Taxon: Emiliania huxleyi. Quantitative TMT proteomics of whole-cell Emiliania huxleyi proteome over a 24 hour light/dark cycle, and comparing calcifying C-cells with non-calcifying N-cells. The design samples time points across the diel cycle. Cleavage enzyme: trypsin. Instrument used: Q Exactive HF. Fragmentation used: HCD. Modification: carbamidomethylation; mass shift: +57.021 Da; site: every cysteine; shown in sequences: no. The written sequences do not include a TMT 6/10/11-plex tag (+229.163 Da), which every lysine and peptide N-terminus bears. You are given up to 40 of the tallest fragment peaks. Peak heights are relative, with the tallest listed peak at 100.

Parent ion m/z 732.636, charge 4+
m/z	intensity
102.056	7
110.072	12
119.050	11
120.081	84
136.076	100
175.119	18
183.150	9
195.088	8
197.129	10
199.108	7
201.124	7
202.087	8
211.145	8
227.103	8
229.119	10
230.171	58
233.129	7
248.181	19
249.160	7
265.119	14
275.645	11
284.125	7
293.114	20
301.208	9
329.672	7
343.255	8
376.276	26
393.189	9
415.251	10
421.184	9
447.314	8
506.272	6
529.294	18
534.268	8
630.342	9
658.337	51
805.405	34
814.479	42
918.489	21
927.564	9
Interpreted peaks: [(102.056, "immonium E"), (110.072, "immonium H"), (120.081, "immonium F"), (136.076, "immonium Y"), (175.119, "y1+"), (183.150, "int LP-CO"), (195.088, "int GH"), (199.108, "int PE-CO"), (201.124, "int LD-CO"), (211.145, "int LP"), (227.103, "int PE"), (229.119, "int LD"), (230.171, "whole tag"), (265.119, "int YE-CO"), (284.125, "int PEG"), (293.114, "int YE"), (301.208, "b1+"), (415.251, "b2+"), (421.184, "int PEGH"), (529.294, "b3+"), (534.268, "int PEGHL"), (630.342, "a4+"), (658.337, "b4+"), (805.405, "b5+"), (814.479, "y7+"), (918.489, "b6+"), (927.564, "y8+")]
Candidate peptides:
  ANNEFIYELDAAPEGHLPLTNTLR | 90%
Chemical formula: C128[13C]4H204N33[15N]O41
Bond coverage: 9 of 23
Precursor neutral mass: 2926.515 Da
Residues whose order the peaks leave open: Y7-H16, P18-L23